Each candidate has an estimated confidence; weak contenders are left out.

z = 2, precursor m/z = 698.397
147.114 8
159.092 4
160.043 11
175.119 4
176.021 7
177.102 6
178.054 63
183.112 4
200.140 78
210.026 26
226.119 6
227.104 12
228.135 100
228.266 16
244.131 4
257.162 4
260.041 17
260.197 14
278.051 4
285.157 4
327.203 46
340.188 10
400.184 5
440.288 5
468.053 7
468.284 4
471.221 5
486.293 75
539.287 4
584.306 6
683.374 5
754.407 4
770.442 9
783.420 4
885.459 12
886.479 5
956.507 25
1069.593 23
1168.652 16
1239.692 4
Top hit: [Carbamidomethyl]-VAVLADANVPEIK - 85%
Chemical formula: C62H106N16O20 | Calculated mass: 1394.7769 Da
Fragment matches: y(1) +K = 147.114, y(2) +I = 260.197, y(4) +PE = 486.293, y(7) +ANV = 770.442, y(9) +AD = 956.507, y(10) +L = 1069.593, y(11) +V = 1168.652, y(12) +A = 1239.692, b(2) +[Carbamidomethyl]-VA = 228.135, b(3) +V = 327.203, b(4) +L = 440.288, y(4)-H2O = 468.284, a(2) = 200.140, internal PE = 227.104, internal ANV = 285.157, internal PEI = 340.188, internal DANV = 400.184

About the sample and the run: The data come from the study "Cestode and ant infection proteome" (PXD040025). Sample organism: Temnothorax nylanderi. Proteins were cut into peptides with trypsin. Fragment spectra were generated by HCD and measured on Q Exactive HF.